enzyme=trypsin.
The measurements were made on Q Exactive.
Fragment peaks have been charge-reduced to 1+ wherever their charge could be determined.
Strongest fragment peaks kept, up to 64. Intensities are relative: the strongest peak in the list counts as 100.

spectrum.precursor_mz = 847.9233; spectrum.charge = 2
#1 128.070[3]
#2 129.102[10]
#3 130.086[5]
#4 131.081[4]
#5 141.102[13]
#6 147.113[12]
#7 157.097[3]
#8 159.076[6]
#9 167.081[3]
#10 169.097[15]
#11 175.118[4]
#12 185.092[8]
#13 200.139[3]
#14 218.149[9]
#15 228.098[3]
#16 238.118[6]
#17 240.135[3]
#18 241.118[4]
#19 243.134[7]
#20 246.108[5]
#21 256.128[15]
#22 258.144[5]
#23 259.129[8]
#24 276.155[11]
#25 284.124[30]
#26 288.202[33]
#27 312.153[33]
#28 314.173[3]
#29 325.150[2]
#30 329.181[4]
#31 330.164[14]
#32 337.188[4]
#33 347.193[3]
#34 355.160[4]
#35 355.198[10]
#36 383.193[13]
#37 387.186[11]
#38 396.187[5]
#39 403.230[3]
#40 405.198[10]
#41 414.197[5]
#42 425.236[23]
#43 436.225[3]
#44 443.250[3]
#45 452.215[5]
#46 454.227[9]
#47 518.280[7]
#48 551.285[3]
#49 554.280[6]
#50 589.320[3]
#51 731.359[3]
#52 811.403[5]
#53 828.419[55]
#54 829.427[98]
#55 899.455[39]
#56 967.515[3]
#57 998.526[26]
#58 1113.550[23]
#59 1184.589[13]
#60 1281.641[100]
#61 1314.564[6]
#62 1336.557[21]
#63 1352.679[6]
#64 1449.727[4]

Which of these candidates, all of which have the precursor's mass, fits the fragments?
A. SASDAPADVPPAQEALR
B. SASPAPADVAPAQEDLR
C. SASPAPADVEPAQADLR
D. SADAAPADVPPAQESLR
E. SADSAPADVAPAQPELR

It's B: SASPAPADVAPAQEDLR. Number of matched b and y ions: 5 for A, 15 for B, 13 for C, 3 for D and 3 for E.

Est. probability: 99%
Peak labels: y1 = 175.118; y2 = 288.202; y3 = 403.230; y6 = 731.359; y7 = 828.419; y8 = 899.455; y9 = 998.526; y10 = 1113.550; y11 = 1184.589; y12 = 1281.641; y13 = 1352.679; y14 = 1449.727; b2 = 159.076; b3 = 246.108; b5 = 414.197; b3-H2O = 228.098; b4-H2O = 325.150; b5-H2O = 396.187; a2 = 131.081; internal-PA-CO = 141.102; internal-SP-CO = 157.097; internal-SP-H2O = 167.081; internal-PA = 169.097; internal-SP = 185.092; internal-ASP-H2O = 238.118; internal-APA = 240.135; internal-ASP = 256.128; internal-PAD = 284.124; internal-PAPA = 337.188; internal-APAD = 355.160; internal-PADV = 383.193; internal-PAPAD = 452.215; internal-PADVA = 454.227; internal-PAPADV = 551.285